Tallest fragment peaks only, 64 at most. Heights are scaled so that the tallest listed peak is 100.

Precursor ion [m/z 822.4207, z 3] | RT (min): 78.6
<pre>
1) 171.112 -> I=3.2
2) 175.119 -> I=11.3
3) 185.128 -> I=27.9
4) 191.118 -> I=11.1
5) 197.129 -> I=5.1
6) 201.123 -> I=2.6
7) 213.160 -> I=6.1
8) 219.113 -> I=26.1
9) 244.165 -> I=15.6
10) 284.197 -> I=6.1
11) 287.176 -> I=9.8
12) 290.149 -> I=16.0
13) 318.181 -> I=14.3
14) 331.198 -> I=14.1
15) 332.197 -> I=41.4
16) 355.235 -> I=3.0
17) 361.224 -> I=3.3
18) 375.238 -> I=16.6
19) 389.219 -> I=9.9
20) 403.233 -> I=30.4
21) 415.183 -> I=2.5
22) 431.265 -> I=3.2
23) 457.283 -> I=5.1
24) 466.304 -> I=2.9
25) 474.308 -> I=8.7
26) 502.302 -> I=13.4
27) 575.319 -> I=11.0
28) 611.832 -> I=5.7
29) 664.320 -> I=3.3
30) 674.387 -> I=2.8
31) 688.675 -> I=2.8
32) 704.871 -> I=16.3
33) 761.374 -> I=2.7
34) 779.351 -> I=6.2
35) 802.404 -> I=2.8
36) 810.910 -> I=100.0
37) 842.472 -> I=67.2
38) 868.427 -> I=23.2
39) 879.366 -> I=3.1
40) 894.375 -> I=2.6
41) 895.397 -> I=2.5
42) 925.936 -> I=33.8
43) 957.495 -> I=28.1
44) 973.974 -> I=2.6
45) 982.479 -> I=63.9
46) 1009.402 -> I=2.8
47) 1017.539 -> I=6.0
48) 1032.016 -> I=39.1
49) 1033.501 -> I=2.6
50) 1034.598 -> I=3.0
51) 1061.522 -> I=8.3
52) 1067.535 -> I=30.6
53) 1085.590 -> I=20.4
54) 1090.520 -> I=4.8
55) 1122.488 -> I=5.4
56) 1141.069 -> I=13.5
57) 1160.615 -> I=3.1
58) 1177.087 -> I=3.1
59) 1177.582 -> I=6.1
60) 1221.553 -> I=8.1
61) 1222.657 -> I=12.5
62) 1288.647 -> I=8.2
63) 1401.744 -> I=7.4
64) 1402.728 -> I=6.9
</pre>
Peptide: LAFAVLDDPDWHKDPAVAESLR
Confidence: confident, 99%
Formula: C112H169N29O34
Theoretical neutral mass: 2464.2387 Da
Precursor error: +0.6 ppm
Cleavages seen: 16 of 21
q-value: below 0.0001
Protein: Malonyl-CoA decarboxylase (Pden_1720, A1B2S3)
Residues: 340-361
Protein's organism: Paracoccus denitrificans
Measured neutral mass: 2464.240 Da
Order taken from the database: L1-A2, P9-D10, P15-A16, A18-E19, S20-L21
Annotation:
int(AV): 171.11
y1: 175.12
b2: 185.13
int(AF-CO): 191.12
int(SL): 201.12
int(VL): 213.16
int(AF): 219.11
int(AVL): 284.20
int(AFA): 290.15
int(FAV): 318.18
b3: 332.20
y3: 375.24
int(AFAV): 389.22
b4: 403.23
int(FAVL): 431.27
a5: 474.31
b5: 502.30
y5: 575.32
y11++: 611.83
int(PDWHK): 664.32
y6: 674.39
y12++: 704.87
int(PDWHKD): 779.35
y14-NH3++: 802.40
y14++: 810.91
y8: 842.47
y15++: 868.43
y16++: 925.94
y9: 957.50
y17-NH3++: 973.97
y17++: 982.48
y18++: 1032.02
y19++: 1067.54
y10: 1085.59
y20++: 1141.07
y11: 1222.66

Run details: The sample was obtained from Paracoccus denitrificans SD1. Conditions of this sample: material: cells. Digestion of the proteins employed trypsin. Spectra were recorded on Orbitrap Exploris 480 using HCD fragmentation.